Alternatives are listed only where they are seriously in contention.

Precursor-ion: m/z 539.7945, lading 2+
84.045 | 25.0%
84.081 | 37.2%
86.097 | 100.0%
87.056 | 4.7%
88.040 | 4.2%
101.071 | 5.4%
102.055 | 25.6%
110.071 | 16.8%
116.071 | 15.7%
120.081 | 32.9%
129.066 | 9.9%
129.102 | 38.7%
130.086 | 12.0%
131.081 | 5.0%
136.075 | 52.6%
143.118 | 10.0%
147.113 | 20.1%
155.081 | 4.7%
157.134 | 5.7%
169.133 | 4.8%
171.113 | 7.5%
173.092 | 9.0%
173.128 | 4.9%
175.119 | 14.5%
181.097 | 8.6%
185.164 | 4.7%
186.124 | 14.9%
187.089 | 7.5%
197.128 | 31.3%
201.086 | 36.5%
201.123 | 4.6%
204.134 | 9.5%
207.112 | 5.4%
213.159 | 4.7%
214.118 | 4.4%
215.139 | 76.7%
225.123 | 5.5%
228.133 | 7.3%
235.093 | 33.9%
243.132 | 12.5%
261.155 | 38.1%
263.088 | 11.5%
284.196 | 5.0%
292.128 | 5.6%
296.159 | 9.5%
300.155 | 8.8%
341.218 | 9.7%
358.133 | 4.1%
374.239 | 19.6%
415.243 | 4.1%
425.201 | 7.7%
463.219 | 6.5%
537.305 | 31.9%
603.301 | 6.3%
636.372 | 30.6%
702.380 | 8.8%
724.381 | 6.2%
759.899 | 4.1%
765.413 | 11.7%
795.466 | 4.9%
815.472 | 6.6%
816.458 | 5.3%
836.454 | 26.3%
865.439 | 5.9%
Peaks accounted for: immonium E-H2O = 84.045, immonium K-NH3 = 84.081, immonium L/I = 86.097, a1 = 102.055, y1-H2O = 129.102, y1-NH3 = 130.086, immonium Y = 136.075, int LG-CO = 143.118, y1 = 147.113, int LG = 171.113, int AE-CO = 173.092, y2-H2O = 186.124, int AE = 201.086, y2 = 204.134, a2 = 215.139, b2-H2O = 225.123, int LGG = 228.133, b2 = 243.132, y3 = 261.155, b3-H2O = 296.159, int AEV = 300.155, y4 = 374.239, b4-H2O = 425.201, int AEVY = 463.219, y5 = 537.305, y6 = 636.372, y7 = 765.413, y8 = 836.454
Assignment: EIAEVYLGGK (0.99)
Monoisotopic mass: 1077.5706 Da
Precursor mass error: +3.5 ppm
Share of listed intensity explained: 68%
Bonds covered: 8 of 9
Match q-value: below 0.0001
Observed mass: 1077.574 Da
Residues whose order the peaks leave open: E1-I2

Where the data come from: In terms of species, the sample is from Diaphorina citri. Cleavage enzyme: trypsin. MS/MS acquired on Q Exactive.